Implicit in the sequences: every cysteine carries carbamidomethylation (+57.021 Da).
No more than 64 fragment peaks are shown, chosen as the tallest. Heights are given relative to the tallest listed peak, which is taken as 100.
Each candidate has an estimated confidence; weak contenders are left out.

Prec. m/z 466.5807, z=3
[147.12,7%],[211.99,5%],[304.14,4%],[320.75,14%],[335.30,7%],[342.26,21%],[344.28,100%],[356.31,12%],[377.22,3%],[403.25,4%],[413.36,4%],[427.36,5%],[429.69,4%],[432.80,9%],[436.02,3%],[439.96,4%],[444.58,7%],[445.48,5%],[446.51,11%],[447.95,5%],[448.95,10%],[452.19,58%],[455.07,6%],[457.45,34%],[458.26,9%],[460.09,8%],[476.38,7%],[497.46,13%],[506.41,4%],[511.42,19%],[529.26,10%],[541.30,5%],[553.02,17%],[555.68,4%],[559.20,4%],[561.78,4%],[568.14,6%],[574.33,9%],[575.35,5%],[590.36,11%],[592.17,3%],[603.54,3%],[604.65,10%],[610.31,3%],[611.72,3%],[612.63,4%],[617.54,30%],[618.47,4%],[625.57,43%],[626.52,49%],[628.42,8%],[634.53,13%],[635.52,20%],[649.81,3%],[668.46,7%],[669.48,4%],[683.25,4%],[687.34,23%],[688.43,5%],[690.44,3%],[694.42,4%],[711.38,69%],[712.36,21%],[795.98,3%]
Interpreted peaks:
  344.28 y6^2
  711.38 b6
  626.52 b11^2
  617.54 b11-H2O^2
  687.34 y6
  712.36 b6+i
  511.42 b9^2
  553.02 b10-H2O^2
  356.31 b6^2
  590.36 y5
  574.33 b5
  476.38 y4
  147.12 y1
  688.43 y6+i
  561.78 b10^2
  377.22 y3
Sequence: [Carbamyl]-GGIRFHPNVTEK, 0.85; anything else, 0.15
Calculated monoisotopic mass: 1396.7211 Da
Mass error: -0.6 ppm
Intensity explained: 47%
Backbone bonds with an ion: 7 of 11

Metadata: The biological source of the sample is Bacillus subtilis subsp. subtilis str. 168. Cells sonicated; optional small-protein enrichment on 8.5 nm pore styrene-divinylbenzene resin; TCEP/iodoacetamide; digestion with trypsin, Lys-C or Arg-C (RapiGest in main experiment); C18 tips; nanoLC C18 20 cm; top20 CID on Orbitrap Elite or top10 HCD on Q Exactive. The sample: strain: 168 trp+; material: cells; extract: Lys-C digest; method: LTQ Orbitrap Elite, CID. The digesting enzyme was trypsin. Fragmented by CID. Expect fragment mass errors of up to 0.5 m/z.